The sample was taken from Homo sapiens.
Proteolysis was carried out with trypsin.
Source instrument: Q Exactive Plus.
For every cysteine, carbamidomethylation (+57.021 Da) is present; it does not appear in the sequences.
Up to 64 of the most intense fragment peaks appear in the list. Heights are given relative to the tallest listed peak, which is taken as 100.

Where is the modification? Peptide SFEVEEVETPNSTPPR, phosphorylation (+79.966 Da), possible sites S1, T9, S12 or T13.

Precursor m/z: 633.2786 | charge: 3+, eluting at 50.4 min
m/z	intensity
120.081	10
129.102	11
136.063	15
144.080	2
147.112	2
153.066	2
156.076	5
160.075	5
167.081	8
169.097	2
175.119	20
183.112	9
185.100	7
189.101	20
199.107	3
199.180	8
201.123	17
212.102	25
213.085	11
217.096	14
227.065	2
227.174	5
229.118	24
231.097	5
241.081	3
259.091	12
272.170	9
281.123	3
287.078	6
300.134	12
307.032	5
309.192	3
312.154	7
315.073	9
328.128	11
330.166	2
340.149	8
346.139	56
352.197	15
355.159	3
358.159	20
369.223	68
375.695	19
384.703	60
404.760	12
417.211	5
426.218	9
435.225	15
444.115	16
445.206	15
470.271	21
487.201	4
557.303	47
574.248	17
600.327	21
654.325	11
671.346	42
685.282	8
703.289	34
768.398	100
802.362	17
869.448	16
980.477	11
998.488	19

It is on S1, making the peptide S(+79.97)FEVEEVETPNSTPPR. The site that agrees with b3+ at 444.115, y8+ at 869.448 and y9+ at 998.488 is S1 and not T9. Placement on S1 fits y7++ at 384.703, y5+ at 557.303 and y7+ at 768.398; placement on S12 does not. A modification at S1 accounts for y7++ at 384.703, y5+ at 557.303 and y7+ at 768.398, whereas one at T13 does not.

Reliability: confident
Fragment matches:
- immonium F, 120.081
- y1+, 175.119
- TP internal, 199.107
- EV-CO internal, 201.123
- PN internal, 212.102
- ET-H2O internal, 213.085
- b2-H3PO4+, 217.096
- EV internal, 229.118
- ET internal, 231.097
- EE-H2O internal, 241.081
- EE internal, 259.091
- y2+, 272.170
- a2+, 287.078
- VET-H2O internal, 312.154
- b2+, 315.073
- VET internal, 330.166
- EVE-H2O internal, 340.149
- b3-H3PO4+, 346.139
- y3-NH3+, 352.197
- EVE internal, 358.159
- y3+, 369.223
- y7-H2O++, 375.695
- y7++, 384.703
- y8-H2O++, 426.218
- y8++, 435.225
- b3+, 444.115
- b4-H3PO4+, 445.206
- y4+, 470.271
- EVEE internal, 487.201
- y5+, 557.303
- b5-H3PO4+, 574.248
- y6-NH3+, 654.325
- y6+, 671.346
- b6-H3PO4+, 703.289
- y7+, 768.398
- b7-H3PO4+, 802.362
- y8+, 869.448
- y9-H2O+, 980.477
- y9+, 998.488